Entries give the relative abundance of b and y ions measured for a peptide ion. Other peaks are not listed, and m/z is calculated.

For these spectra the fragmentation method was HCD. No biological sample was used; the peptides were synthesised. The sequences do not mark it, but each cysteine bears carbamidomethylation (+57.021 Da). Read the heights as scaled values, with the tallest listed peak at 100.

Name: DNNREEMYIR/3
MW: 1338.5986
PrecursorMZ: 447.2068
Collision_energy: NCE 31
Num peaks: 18
175.119 51 y1
230.077 12 b2
288.203 42 y2
291.657 2 y4^2
344.120 1 b3
379.657 1 b6^2
451.266 100 y3
498.750 10 y7^2
500.221 5 b4
555.772 35 y8^2
582.307 45 y4
612.793 9 y9^2
629.264 8 b5
711.349 9 y5
758.306 19 b6
840.392 5 y6
889.347 3 b7
1052.410 1 b8

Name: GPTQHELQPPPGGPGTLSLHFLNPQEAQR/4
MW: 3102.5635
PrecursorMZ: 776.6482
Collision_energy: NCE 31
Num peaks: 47
175.119 52 y1
252.132 6 y4^2
261.127 4 b5^2
303.178 5 y2
364.688 5 y6^2
374.215 16 y3
384.188 4 b4
446.220 18 b8^2
478.251 1 y8^2
494.746 36 b9^2
503.257 9 y4
518.279 5 y13^3
521.247 11 b5
543.272 3 b10^2
603.320 4 y16^3
620.309 13 b12^2
620.315 13 y10^2
622.327 2 y17^3
631.316 5 y5
650.289 11 b6
673.685 32 y19^3
706.036 57 y20^3
720.373 7 y12^2
728.369 36 y6
738.387 41 y21^3
763.373 22 b7
827.439 7 y14^2
842.411 31 y7
891.432 100 b8
904.476 7 y16^2
907.468 5 y25^3
934.472 16 b27^3
955.496 21 y8
961.498 12 y18^2
988.485 7 b9
1010.024 79 y19^2
1058.550 40 y20^2
1085.537 3 b10
1102.564 18 y9
1107.077 4 y21^2
1131.587 39 b22^2
1239.612 12 b12
1239.623 12 y10
1296.633 2 b13
1352.707 2 y11
1439.739 8 y12
1552.823 1 y13

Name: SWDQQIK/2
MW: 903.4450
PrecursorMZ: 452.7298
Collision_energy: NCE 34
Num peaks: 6
147.113 100 y1
260.197 43 y2
274.119 26 b2
388.255 13 y3
516.314 12 y4
631.341 95 y5

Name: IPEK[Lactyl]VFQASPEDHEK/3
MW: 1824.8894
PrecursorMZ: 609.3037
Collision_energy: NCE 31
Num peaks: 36
147.113 12 y1
207.111 1 y3^2
211.144 3 b2
264.624 1 y4^2
270.655 1 b4^2
320.189 4 b5^2
340.187 1 b3
377.672 57 y6^2
393.723 11 b6^2
413.214 25 y3
421.188 18 y7^2
456.707 2 y8^2
457.753 13 b7^2
493.271 7 b8^2
520.736 1 y9^2
528.241 18 y4
536.787 1 b9^2
540.303 15 b4
585.314 1 b10^2
639.371 62 b5
643.804 1 y11^2
649.835 1 b11^2
657.284 10 y5
743.862 1 y12^2
754.337 100 y6
786.440 24 b6
808.384 6 y13^2
841.369 39 y7
856.910 4 y14^2
912.406 32 y8
914.498 22 b7
985.535 10 b8
1040.464 4 y9
1072.567 2 b9
1187.533 3 y10
1286.601 1 y11

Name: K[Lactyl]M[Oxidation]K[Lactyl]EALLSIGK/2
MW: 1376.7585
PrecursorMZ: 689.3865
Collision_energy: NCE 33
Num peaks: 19
147.113 34 y1
204.134 100 y2
317.218 28 y3
348.159 43 b2
374.681 4 b5^2
404.250 66 y4
517.334 34 y5
548.275 14 b3
589.328 8 y10^2
630.419 19 y6
677.317 17 b4
701.456 29 y7
748.355 24 b5
830.498 40 y8
861.439 32 b6
974.523 13 b7
1030.614 82 y9
1061.555 5 b8
1177.650 21 y10

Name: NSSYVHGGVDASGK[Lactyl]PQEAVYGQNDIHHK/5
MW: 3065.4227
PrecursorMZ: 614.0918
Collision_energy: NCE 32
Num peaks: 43
147.113 29 y1
202.082 25 b2
217.119 1 y5^3
267.661 5 y4^2
284.172 19 y2
289.114 5 b3
373.167 1 b7^2
401.678 3 b8^2
421.231 17 y3
446.225 5 y7^2
452.178 3 b4
474.736 17 y8^2
477.888 3 b14^3
508.725 8 b10^2
510.239 1 b15^3
534.315 9 y4
544.244 13 b11^2
545.934 41 y14^3
556.268 29 y9^2
587.760 11 b12^2
595.939 1 b17^3
616.271 5 b13^2
641.320 14 y11^2
688.305 17 b6
705.842 26 y12^2
763.385 19 y6
818.397 100 y14^2
872.425 1 y24^3
891.443 3 y7
901.416 6 b9
918.455 1 y15^2
946.966 1 y16^2
948.465 18 y8
978.458 3 b19^2
1016.443 9 b10
1087.480 16 b11
1088.501 9 b21^2
1111.528 22 y9
1174.512 1 b12
1210.596 12 y10
1231.534 6 b13
1281.633 7 y11
1410.676 2 y12

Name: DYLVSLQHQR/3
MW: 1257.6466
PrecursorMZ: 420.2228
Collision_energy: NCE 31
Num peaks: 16
175.119 31 y1
220.622 3 y3^2
279.098 42 b2
284.651 10 y4^2
303.178 19 y2
341.193 15 y5^2
384.709 81 y6^2
392.182 4 b3
434.243 67 y7^2
440.236 38 y3
490.785 44 y8^2
568.295 44 y4
578.282 1 b5
681.379 17 y5
768.411 100 y6
867.480 6 y7

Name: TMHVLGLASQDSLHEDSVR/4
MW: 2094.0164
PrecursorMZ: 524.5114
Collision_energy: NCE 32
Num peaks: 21
175.119 69 y1
274.187 28 y2
361.219 18 y3
370.154 27 b3
371.678 74 y6^2
428.220 8 y7^2
471.736 32 y8^2
476.246 44 y4
486.239 5 y13^3
529.249 35 y9^2
582.307 9 b5
593.278 27 y10^2
605.289 25 y5
636.794 100 y11^2
639.328 56 b6
672.313 44 y12^2
742.348 38 y6
752.412 23 b7
863.442 5 y16^2
942.464 71 y8
1185.549 3 y10

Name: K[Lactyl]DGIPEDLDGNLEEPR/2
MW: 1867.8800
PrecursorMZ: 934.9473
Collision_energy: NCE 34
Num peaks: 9
175.119 100 y1
272.172 17 y2
373.172 20 b3
486.256 21 b4
583.309 69 b5
712.351 7 b6
1226.554 8 b11
1339.638 18 b12
1496.723 17 y13

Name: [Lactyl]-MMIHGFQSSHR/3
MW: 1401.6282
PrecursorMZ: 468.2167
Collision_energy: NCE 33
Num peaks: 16
156.593 4 y2^2
175.119 52 y1
200.109 4 y3^2
243.625 7 y4^2
307.654 4 y5^2
312.178 20 y2
399.210 34 y3
409.699 4 y7^2
478.228 85 y8^2
486.242 100 y4
534.770 10 y9^2
614.300 41 y5
761.369 17 y6
818.390 71 y7
955.449 23 y8
1068.533 2 y9

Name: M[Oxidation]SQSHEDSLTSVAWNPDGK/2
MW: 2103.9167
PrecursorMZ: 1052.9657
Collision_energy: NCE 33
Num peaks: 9
147.113 10 y1
204.134 34 y2
319.161 9 y3
416.214 100 y4
530.257 36 y5
587.224 7 b5
716.336 14 y6
787.373 17 y7
973.474 8 y9

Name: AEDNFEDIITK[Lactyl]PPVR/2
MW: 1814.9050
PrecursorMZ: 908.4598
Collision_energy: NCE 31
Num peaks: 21
175.119 20 y1
201.087 11 b2
316.114 8 b3
371.240 5 y3
430.157 9 b4
468.293 100 y4
577.225 11 b5
668.409 15 y5
706.268 3 b6
769.457 62 y6
821.295 4 b7
882.541 49 y7
934.379 3 b8
995.625 18 y8
1047.463 1 b9
1110.652 32 y9
1148.511 1 b10
1239.694 29 y10
1348.627 1 b11
1386.763 6 y11
1615.833 1 y13

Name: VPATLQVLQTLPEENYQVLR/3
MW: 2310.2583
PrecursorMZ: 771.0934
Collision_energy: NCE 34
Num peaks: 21
175.119 10 y1
197.128 3 b2
268.166 1 b3
288.203 4 y2
387.271 3 y3
482.297 3 b5
515.330 4 y4
574.291 13 y9^2
610.356 19 b6
678.393 4 y5
709.424 26 b7
745.386 2 y12^2
792.436 8 y6
822.508 14 b8
950.567 7 b9
1022.557 2 y17^2
1050.521 11 y8
1051.615 2 b10
1147.574 100 y9
1260.658 2 y10
1361.706 3 y11

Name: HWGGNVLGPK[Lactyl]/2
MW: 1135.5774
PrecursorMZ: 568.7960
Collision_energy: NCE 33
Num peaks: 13
110.071 11 H immonium
219.134 17 y1
316.187 100 y2
324.146 18 b2
373.208 65 y3
381.167 2 b3
407.227 1 y8^2
438.188 3 b4
486.292 3 y4
552.231 11 b5
651.300 23 b6
764.384 16 b7
821.405 20 b8